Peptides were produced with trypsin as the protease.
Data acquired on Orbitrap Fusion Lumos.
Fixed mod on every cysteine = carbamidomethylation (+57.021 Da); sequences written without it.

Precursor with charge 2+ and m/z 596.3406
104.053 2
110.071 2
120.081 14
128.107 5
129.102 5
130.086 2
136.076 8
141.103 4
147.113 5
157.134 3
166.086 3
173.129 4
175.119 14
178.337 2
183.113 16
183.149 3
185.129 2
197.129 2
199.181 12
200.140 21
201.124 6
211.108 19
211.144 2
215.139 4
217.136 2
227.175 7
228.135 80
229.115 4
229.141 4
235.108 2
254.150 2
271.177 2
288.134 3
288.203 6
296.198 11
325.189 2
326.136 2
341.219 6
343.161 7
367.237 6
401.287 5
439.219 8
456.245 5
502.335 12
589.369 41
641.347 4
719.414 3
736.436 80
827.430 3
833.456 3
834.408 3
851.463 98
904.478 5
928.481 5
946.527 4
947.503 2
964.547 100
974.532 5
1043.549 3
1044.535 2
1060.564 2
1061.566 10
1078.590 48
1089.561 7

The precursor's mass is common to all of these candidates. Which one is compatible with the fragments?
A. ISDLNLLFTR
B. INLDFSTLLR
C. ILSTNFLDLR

Option: B; peptide: INLDFSTLLR.

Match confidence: confident, 99%
Interpreted peaks:
ion	m/z
y1	175.119
y2	288.203
y3	401.287
y4	502.335
y5	589.369
y6	736.436
y7	851.463
y8	964.547
y9	1078.590
b2	228.135
b3	341.219
b4	456.245
b8	904.478
y2-NH3	271.177
y6-NH3	719.414
y7-H2O	833.456
y8-H2O	946.527
y9-NH3	1061.566
b2-NH3	211.108
b4-NH3	439.219
a2	200.140
internal-TL-H2O	197.129
internal-LL-CO	199.181
internal-TL	215.139
internal-LL	227.175
internal-FS	235.108
internal-NLD	343.161
immonium F	120.081